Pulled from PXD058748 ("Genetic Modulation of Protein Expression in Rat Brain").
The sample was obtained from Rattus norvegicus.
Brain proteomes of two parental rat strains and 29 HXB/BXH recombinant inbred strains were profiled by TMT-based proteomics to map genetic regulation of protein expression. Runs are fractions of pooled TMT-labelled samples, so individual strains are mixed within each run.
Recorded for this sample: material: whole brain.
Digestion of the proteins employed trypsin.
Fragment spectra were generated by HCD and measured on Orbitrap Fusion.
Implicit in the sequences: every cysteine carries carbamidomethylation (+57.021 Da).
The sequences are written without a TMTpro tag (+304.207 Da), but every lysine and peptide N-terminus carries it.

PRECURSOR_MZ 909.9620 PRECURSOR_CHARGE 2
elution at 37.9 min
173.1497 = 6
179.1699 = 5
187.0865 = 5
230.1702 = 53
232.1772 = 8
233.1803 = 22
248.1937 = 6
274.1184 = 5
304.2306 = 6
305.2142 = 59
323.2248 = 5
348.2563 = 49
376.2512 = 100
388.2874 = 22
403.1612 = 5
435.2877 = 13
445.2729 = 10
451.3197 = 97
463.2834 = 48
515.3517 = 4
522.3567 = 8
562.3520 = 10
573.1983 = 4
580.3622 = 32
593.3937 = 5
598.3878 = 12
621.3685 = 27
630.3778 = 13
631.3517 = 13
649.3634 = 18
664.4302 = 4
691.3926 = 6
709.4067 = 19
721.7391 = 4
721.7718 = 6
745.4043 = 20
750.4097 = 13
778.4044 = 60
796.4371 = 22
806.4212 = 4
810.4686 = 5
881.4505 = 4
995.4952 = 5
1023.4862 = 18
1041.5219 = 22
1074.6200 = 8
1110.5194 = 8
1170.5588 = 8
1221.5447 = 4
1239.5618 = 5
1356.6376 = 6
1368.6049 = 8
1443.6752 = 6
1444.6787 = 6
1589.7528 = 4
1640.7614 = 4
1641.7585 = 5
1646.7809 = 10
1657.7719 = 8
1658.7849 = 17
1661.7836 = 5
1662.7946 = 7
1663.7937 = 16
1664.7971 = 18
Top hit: ASWEMNSEEK, probability 99%
Modified residues: only the fixed ones
Calculated mass: 1817.9115 Da
Share of listed intensity explained: 68%
Protein match: Peptidyl-prolyl cis-trans isomerase FKBP4 (Fkbp4, Q9QVC8)
Position in protein: 257-266
Species: Rattus norvegicus
Stretches of unproven order: M5-N6
Labelled peaks: 274.1184 int. SW | 305.2142 whole tag | 348.2563 a1 | 376.2512 b1 | 403.1612 int. SWE | 435.2877 a2 | 445.2729 b2-18 | 451.3197 y1 | 463.2834 b2 | 562.3520 y2-18 | 580.3622 y2 | 621.3685 a3 | 631.3517 b3-18 | 649.3634 b3 | 691.3926 y3-18 | 709.4067 y3 | 750.4097 a4 | 778.4044 b4 | 796.4371 y4 | 995.4952 a6 | 1023.4862 b6 | 1041.5219 y6 | 1110.5194 b7 | 1170.5588 y7 | 1221.5447 b8-18 | 1239.5618 b8 | 1356.6376 y8 | 1368.6049 b9 | 1443.6752 y9 | 1444.6787 y9 isotope